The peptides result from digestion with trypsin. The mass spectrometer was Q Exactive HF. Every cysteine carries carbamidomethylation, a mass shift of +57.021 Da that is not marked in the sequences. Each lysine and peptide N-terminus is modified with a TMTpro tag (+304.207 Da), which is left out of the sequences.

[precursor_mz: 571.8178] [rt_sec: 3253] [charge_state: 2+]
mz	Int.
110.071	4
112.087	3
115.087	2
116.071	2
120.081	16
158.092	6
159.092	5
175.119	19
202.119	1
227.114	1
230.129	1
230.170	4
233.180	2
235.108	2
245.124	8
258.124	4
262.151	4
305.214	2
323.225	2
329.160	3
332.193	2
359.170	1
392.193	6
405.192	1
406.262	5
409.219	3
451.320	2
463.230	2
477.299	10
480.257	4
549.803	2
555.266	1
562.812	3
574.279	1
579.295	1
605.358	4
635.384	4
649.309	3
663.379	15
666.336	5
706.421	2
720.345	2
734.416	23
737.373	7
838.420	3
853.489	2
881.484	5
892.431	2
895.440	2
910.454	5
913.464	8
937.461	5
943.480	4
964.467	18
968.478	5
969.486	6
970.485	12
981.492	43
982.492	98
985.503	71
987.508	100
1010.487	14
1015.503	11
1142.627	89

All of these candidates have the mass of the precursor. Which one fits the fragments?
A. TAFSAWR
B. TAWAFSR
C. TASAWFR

B, that is, TAWAFSR. Per candidate, the matched b and y ions number 5 for A, 11 for B and 6 for C.

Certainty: very high
Ion assignments: 112.087 -> R-NH3 immonium, 120.081 -> F immonium, 158.092 -> y1-NH3, 159.092 -> W immonium, 175.119 -> y1, 245.124 -> y2-NH3, 262.151 -> y2, 305.214 -> whole tag, 329.160 -> int. AWA, 392.193 -> y3-NH3, 405.192 -> int. WAF, 406.262 -> b1, 409.219 -> y3, 463.230 -> y4-NH3, 477.299 -> b2, 480.257 -> y4, 562.812 -> parent-H2O++, 635.384 -> a3, 649.309 -> y5-NH3, 663.379 -> b3, 666.336 -> y5, 706.421 -> a4, 720.345 -> y6-NH3, 734.416 -> b4, 737.373 -> y6, 853.489 -> a5, 881.484 -> b5, 1142.627 -> parent